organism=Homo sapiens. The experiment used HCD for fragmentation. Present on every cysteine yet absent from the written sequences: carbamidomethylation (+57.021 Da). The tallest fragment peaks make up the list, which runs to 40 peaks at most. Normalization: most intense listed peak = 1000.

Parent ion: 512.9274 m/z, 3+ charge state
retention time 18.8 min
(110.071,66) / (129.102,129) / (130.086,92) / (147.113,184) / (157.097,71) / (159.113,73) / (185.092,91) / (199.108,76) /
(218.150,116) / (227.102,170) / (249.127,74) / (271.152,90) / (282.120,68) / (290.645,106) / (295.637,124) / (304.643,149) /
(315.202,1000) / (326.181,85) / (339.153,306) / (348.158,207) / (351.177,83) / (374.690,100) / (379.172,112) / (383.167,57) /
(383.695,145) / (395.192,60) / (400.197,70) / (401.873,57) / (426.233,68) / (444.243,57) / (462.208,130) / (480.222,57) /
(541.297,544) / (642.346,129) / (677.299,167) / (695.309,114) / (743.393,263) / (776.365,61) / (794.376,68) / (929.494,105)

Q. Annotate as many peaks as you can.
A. 315.202 y(3); 541.297 y(5); 339.153 b(7)-H2O^2; 743.393 y(7); 348.158 b(7)^2; 147.113 y(1); 227.102 int. PE; 677.299 b(7)-H2O; 304.643 b(6)^2; 462.208 b(5)-H2O; 129.102 y(1)-H2O; 642.346 y(6); 295.637 b(6)-H2O^2; 218.150 y(2); 695.309 b(7); 379.172 b(4); 929.494 y(9); 130.086 y(1)-NH3; 185.092 b(2); 271.152 y(5)^2; 351.177 a(4); 199.108 int. TP; 157.097 a(2); 282.120 int. SGH; 426.233 y(4)-H2O; 794.376 b(8); 110.071 imm H; 776.365 b(8)-H2O; 395.192 int. PEPA; 383.167 int. SGHT; 480.222 b(5); 444.243 y(4)

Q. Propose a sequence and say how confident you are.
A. {"PSGHTQSVTTPEPAK": "firm, 99%"}